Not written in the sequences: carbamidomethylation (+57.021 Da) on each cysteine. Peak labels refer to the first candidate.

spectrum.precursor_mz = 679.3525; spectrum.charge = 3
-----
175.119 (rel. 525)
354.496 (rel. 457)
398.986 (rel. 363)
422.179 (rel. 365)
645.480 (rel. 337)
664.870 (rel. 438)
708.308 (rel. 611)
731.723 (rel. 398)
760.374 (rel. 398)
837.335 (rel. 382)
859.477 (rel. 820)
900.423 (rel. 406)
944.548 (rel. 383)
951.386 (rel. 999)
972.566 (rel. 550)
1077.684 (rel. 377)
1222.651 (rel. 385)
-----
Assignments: [(175.12, "y1 +R"), (422.18, "y3 +SC"), (708.31, "y6 +SQA"), (951.39, "y8 +NE"), (859.48, "b7"), (972.57, "b8 +L"), (664.87, "b11 2+ +LNE")]
Candidate sequences:
1) RIQYLGQLLNESQASCR	very likely
Mods: only the fixed ones | Elemental formula: C85H142N28O28S | Calculated monoisotopic mass: 2035.0269 Da | Matched intensity: 53% | Bond coverage: 6 of 16 | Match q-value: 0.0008 | Protein's organism: Aspergillus brasiliensis

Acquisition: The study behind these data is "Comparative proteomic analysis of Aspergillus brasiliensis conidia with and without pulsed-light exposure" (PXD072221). The biological source of the sample is Aspergillus brasiliensis CBS 101740. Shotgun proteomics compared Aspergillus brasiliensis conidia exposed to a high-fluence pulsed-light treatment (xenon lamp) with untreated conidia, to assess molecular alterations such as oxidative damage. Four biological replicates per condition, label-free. Conditions of this sample: strain: CBS 101740; material: conidia; treatment: untreated control; dose: 0 J/cm2. The peptides come from proteins digested with trypsin. Instrument of acquisition: Q Exactive HF.